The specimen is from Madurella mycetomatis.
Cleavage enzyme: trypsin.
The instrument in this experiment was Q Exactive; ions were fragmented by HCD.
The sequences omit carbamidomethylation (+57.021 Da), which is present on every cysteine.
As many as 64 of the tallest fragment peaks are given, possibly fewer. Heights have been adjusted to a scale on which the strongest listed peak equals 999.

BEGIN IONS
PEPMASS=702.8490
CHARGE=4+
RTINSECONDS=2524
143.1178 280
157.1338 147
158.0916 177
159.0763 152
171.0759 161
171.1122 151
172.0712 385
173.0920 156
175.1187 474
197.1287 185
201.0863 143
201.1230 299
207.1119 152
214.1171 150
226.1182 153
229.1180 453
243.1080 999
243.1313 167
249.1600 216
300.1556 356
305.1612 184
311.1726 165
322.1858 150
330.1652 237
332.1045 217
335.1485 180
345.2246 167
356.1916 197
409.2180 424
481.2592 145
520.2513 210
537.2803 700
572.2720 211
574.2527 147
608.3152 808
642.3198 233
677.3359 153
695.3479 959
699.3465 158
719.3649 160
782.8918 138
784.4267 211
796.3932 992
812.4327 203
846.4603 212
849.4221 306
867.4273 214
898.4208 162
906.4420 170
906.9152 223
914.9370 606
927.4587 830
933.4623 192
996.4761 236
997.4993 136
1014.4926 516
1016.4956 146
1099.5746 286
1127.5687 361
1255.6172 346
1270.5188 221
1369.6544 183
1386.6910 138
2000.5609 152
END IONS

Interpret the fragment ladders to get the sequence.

At charge 4+, a precursor m/z of 702.8490 gives a neutral mass of 2807.367 Da.

The y-ion series, read from the C-terminus, with a start of 19.018 (water plus a proton):
y1 175.1187: +156.1009 = R
y2 322.1858: +147.0671 = F
y3 409.2180: +87.0322 = S
y4 537.2803: +128.0623 = Q
y5 608.3152: +71.0349 = A
y6 695.3479: +87.0327 = S
y7 796.3932: +101.0453 = T
y8 867.4273: +71.0341 = A
Interval from the last y ion to the full peptide (MH+): 1940.95 = unidentified residues

b series, read from the N-terminus, starting from a proton (1.007):
b2 171.1122: +170.1049 = perhaps A + V, or G + L/I (order unknown)
b3 300.1556: +129.0434 = E
b 642.3198: +342.1642 = perhaps R + W (order unknown)
b 699.3465: +57.0267 = G
b 812.4327: +113.0862 = L/I
b 927.4587: +115.0260 = D
b 1014.4926: +87.0339 = S
b 1127.5687: +113.0761 = L/I
b 1255.6172: +128.0485 = Q
b 1369.6544: +114.0372 = N

b 1369.6544 plus y 867.4273 differs from the neutral mass plus two protons by 572.30 = unidentified residues

That gives <gap 170.1049>E<gap 342.1642>GLDSLQN<gap 572.30>ATSAQSFR; these steps do not settle the rest. Read L as L or I.

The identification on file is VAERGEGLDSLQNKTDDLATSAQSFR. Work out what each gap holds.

170.1049: VA, 170.106 by calculation
342.1642: RGE, 342.165 by calculation
572.30: KTDDL, 572.281 by calculation
Total: 2807.369 Da calculated, 2807.367 Da from the precursor.

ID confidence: 99%
Annotated peaks: 143.12 is a2, 158.09 is y1-NH3, 159.08 is int SA, 171.11 is b2, 173.09 is int AT, 175.12 is y1, 201.09 is int AE, 201.12 is int SL, 229.12 is int LD, 243.11 is int QN, 300.16 is b3, 305.16 is y2-NH3, 322.19 is y2, 356.19 is int LQN, 409.22 is y3, 520.25 is y4-NH3, 537.28 is y4, 608.32 is y5, 642.32 is b6, 677.34 is y6-H2O, 695.35 is y6, 699.35 is b7, 784.43 is a8, 796.39 is y7, 812.43 is b8, 849.42 is y8-H2O, 867.43 is y8, 906.44 is b17-NH3++, 914.94 is b17++, 927.46 is b9, 996.48 is b10-H2O, 1014.49 is b10, 1099.57 is a11, 1127.57 is b11, 1255.62 is b12, 1369.65 is b13